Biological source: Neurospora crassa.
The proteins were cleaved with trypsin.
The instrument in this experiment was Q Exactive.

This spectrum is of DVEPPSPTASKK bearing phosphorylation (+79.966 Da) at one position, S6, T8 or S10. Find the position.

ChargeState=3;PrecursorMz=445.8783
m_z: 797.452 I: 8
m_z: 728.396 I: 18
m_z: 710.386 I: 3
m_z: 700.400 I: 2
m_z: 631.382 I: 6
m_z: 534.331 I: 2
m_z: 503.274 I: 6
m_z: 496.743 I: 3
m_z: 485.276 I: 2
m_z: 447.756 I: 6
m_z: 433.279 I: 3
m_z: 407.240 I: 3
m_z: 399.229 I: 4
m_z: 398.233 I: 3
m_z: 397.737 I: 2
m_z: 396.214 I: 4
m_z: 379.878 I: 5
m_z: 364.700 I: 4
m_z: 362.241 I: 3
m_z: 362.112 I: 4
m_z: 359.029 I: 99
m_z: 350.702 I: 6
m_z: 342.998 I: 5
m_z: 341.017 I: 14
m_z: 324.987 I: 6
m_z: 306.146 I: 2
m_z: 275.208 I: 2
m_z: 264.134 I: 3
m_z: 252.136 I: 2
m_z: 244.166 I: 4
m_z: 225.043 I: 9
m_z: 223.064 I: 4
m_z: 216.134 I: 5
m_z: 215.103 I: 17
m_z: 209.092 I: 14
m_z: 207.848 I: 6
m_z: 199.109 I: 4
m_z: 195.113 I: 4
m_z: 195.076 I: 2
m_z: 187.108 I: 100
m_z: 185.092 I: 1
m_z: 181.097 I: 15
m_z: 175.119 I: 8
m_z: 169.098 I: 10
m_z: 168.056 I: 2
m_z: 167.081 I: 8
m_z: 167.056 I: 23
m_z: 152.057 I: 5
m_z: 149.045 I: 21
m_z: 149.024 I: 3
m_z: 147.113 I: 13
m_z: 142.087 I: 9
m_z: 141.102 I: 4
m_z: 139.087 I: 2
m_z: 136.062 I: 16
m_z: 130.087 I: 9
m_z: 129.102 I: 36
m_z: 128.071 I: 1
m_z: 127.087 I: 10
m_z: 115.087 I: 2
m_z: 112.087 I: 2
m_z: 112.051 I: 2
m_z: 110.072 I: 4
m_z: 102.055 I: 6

Ion evidence (y5 at 534.331 and y6 at 631.382) fits S6, not T8. For y3 at 362.241, y4 at 433.279 and y6 at 631.382, S6 gives a match and placement on S10 gives none. It is on S6, making the peptide DVEPPS(+79.97)PTASKK.

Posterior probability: 99%
Identified fragments:
- imm E, 102.055
- y1-H2O, 129.102
- y1-NH3, 130.087
- y1, 147.113
- a2, 187.108
- b2, 215.103
- y2, 275.208
- y7-H3PO4^2+, 350.702
- internal PPS(+79.97), 362.112
- y3, 362.241
- y8-H3PO4^2+, 399.229
- y4, 433.279
- y9-H3PO4^2+, 447.756
- internal PTASK, 485.276
- y9^2+, 496.743
- y5, 534.331
- y6, 631.382
- y7-H3PO4, 700.400
- y8-H3PO4, 797.452